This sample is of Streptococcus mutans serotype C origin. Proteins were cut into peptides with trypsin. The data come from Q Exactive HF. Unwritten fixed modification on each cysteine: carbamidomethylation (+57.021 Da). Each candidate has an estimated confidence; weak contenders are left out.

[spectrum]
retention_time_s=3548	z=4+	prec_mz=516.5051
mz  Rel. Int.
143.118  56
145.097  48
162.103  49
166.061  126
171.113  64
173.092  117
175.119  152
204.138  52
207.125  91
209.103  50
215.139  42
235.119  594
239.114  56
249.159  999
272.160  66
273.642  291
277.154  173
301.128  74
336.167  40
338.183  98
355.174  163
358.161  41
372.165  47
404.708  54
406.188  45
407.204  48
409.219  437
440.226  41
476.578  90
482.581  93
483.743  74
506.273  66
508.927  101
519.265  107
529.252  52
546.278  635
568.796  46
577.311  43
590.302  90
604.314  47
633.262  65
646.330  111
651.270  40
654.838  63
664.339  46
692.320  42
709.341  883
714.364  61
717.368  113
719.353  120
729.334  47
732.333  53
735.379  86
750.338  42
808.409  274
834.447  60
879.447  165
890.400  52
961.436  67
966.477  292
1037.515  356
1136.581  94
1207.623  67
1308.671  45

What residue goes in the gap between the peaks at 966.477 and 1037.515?
The step is 71.038; alanine (A) has residue mass 71.037 and matches it.

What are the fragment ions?
143.118 int(AV-CO); 145.097 int(TA-CO); 171.113 int(AV); 173.092 int(TA); 175.119 y(1); 207.125 int(PH-CO); 209.103 int(HA); 235.119 int(PH); 239.114 int(HT); 249.159 a(2); 272.160 int(TAV); 273.642 y(4)++; 277.154 b(2); 301.128 int(YH); 336.167 int(PHT); 338.183 y(2); 355.174 y(5)++; 358.161 int(IED); 372.165 int(YHA); 404.708 y(6)++; 407.204 int(PHTA); 409.219 y(3); 440.226 y(7)++; 482.581 y(13)+++; 483.743 y(8)++; 506.273 int(PHTAV); 519.265 y(9)++; 529.252 y(4)-NH3; 546.278 y(4); 568.796 y(10)++; 577.311 int(PHTAVA); 604.314 y(11)++; 646.330 y(12)-NH3++; 654.838 y(12)++; 692.320 y(5)-NH3; 709.341 y(5); 714.364 y(13)-H2O++; 808.409 y(6); 879.447 y(7); 966.477 y(8); 1037.515 y(9); 1136.581 y(10); 1207.623 y(11); 1308.671 y(12)

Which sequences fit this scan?
1) YIEDPHTAVASAVYHAYR (prob. 0.99)

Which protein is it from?
Threonine synthase (IGS65_007990, A0AAX1K1Z2), residues 393 to 410.